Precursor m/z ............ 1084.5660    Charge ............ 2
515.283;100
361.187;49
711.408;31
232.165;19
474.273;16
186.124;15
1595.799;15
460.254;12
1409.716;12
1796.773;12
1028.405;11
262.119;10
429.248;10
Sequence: no confident match

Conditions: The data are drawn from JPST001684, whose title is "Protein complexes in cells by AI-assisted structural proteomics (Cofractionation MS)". The analysed material came from Bacillus subtilis subsp. subtilis str. 168. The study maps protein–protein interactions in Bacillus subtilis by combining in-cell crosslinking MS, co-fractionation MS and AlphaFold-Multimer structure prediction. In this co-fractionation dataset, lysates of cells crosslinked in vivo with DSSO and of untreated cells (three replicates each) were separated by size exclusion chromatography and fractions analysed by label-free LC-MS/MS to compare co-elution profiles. Conditions of this sample: strain: 168. For digestion, trypsin was used. The instrument used was Q Exactive.